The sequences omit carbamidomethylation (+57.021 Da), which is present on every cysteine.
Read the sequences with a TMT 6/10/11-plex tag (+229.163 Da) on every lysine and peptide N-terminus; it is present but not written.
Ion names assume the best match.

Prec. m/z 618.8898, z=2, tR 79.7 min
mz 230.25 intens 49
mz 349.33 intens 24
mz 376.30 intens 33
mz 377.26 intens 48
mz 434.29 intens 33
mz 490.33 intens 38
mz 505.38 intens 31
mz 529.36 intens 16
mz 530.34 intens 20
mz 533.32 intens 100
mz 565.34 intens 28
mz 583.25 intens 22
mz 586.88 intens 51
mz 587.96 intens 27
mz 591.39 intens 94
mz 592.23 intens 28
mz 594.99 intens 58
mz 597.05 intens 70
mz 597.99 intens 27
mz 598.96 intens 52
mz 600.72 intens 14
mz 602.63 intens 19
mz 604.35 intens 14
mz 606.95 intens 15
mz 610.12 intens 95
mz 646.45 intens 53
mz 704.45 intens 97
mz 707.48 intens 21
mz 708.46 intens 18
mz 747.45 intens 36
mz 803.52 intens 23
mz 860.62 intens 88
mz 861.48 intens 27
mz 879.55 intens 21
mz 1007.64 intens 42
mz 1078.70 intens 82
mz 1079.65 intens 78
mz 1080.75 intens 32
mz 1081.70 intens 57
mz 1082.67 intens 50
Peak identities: a1 349.33, y1 376.30, b1 377.26, b2 434.29, y2 490.33, a3 505.38, b3 533.32, y3 591.39, y3 isotope 592.23, precursor-H2O 2+ 610.12, b4 646.45, y4 704.45, b5 747.45, y5 803.52, y6 860.62
Candidate: FGVITNK (confident)
Share of listed intensity explained: 47% | Bond coverage: 6 of 6 | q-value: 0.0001 | Protein: Thioredoxin domain-containing protein 11 (TXNDC11, Q6PKC3) | Species: Homo sapiens | Observed mass: 1235.765 Da

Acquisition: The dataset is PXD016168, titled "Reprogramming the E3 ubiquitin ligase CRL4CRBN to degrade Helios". The specimen is from Homo sapiens. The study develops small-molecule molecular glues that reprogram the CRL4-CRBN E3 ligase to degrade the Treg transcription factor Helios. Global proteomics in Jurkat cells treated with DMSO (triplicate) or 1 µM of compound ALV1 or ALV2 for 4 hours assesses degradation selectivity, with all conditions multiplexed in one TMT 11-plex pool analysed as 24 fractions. Sample conditions: run type: fraction series; strain: Jurkat; material: cells; health: T-cell acute lymphoblastic leukemia cell line; time: 4 hours; tmt channels: vehicle (DMSO) x3, ALV1 1 µM, ALV2 1 µM; fraction: 11. Proteolysis: trypsin. Acquisition details: instrument Orbitrap Fusion Lumos, fragmentation CID. Fragments were measured at unit resolution, so match them within 0.5 m/z.